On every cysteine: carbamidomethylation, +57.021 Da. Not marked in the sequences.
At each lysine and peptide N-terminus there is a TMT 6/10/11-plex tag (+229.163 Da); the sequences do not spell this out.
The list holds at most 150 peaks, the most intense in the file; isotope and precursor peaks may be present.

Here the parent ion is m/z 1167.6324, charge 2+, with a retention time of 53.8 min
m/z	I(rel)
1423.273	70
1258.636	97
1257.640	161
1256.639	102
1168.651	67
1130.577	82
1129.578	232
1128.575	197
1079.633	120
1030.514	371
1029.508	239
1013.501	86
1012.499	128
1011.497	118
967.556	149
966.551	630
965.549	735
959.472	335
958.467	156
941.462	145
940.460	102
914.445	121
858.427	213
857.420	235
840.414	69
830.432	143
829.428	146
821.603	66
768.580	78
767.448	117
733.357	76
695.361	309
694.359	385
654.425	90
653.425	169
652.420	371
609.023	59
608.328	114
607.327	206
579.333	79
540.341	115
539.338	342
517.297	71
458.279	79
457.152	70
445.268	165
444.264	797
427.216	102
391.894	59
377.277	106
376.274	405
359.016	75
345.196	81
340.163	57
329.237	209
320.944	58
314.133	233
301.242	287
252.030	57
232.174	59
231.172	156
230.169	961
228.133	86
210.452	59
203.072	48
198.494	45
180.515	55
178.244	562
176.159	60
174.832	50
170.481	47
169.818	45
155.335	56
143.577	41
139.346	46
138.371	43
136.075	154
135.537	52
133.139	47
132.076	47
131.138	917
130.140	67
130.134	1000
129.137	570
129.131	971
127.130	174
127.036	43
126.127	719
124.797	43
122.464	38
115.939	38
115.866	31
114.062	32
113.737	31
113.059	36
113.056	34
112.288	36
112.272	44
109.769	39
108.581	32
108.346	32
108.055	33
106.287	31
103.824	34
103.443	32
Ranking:
  VN(deam)YSYTAVQIPTDIYK | 0.99
PTMs: deamidation on N2
Chemical formula: C103[13C]8H170N20[15N]2O32
Monoisotopic mass: 2333.2561 Da
Residues whose order the peaks leave open: P11-T12
Interpreted peaks: 130.134 [tag reporter], 129.131 [tag reporter], 230.169 [whole tag], 131.138 [tag reporter], 444.264 [b2], 965.549 [y6], 126.127 [tag reporter], 966.551 [y6 M+1], 129.137 [tag reporter], 376.274 [y1], 694.359 [b4], 652.420 [y3], 539.338 [y2], 695.361 [b4 M+1], 301.242 [a1], 1029.508 [b7], 857.420 [b5], 314.133 [int. PTD], 1129.578 [b8 M+1], 858.427 [b5 M+1], 329.237 [b1], 607.327 [b3], 1128.575 [b8], 127.130 [tag reporter], 653.425 [y3 M+1], 445.268 [b2 M+1], 231.172 [whole tag M+1], 958.467 [b6], 136.075 [Imm-Y], 967.556 [y6 M+2], 829.428 [a5], 830.432 [a5 M+1], 1012.499 [b7-H2O M+1], 1011.497 [b7-H2O], 767.448 [y4], 540.341 [y2 M+1], 608.328 [b3 M+1], 377.277 [y1 M+1], 427.216 [int. IPTD], 940.460 [b6-H2O], 1256.639 [b9], 654.425 [y3 M+2], 228.133 [int. VQ], 1013.501 [b7-H2O M+2], 1130.577 [b8 M+2], 579.333 [a3], 130.140 [tag reporter], 232.174 [whole tag M+2]

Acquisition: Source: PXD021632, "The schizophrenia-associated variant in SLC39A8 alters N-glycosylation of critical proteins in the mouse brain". The study asks whether the schizophrenia-associated A391T variant of the manganese transporter SLC39A8 changes protein N-glycosylation in the brain, using homozygous knock-in mice compared with wild type. Cortex N-glycopeptides from several mice were enriched, TMT-labelled, pooled and fractionated by high-pH reversed phase. These runs are fractions of one multiplexed pool. The sample: organism: Mus musculus; material: cerebral cortex; time: adult; extract: N-glycopeptides (HILIC and multi-lectin enrichment, PNGase F deglycosylated); fraction: 11. The digesting enzyme was trypsin. Acquired on Orbitrap Fusion Lumos with HCD.